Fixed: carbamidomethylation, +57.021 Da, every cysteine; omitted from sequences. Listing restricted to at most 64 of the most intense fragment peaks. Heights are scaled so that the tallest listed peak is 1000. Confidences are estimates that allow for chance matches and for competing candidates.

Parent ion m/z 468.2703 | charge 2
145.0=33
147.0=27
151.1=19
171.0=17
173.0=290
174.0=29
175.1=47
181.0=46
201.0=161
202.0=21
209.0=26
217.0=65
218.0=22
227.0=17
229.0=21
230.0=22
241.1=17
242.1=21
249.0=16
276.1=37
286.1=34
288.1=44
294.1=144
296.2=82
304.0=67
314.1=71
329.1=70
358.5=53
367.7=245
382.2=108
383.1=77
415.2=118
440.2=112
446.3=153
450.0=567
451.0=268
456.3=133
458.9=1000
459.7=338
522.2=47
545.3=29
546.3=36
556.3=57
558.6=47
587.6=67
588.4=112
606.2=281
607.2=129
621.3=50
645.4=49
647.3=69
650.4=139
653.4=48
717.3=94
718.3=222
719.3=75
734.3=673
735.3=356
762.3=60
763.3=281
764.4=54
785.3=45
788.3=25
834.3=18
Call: TALQEEIK[Label:2H(4)]
Estimated confidence: 0.95
Mods: a SILAC label on K8
Theoretical neutral mass: 934.5273 Da
Explained intensity: 27%
Neutral mass: 934.526 Da
Order taken from the database: T1-A2, E5-I7
Interpreted peaks: 458.9 parent-H2O^2+; 173.0 b2; 763.3 y6; 650.4 y5; 382.2 y6^2+; 764.4 y6 13C; 522.2 y4; 785.3 b7; 286.1 b3; 145.0 a2; 151.1 y1

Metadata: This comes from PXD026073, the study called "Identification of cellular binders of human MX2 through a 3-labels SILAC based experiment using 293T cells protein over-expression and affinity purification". This one is from Homo sapiens. SILAC-labelled 293T cells transfected with tagged constructs; streptavidin affinity purification; pooled samples on SDS-PAGE, in-gel trypsin digestion; nanoLC C18 reversed phase, Orbitrap Velos Pro, data-dependent Top20 CID. Digested with trypsin. The instrument in this experiment was LTQ Orbitrap Velos. MS2 resolution: low (0.5 m/z tolerance).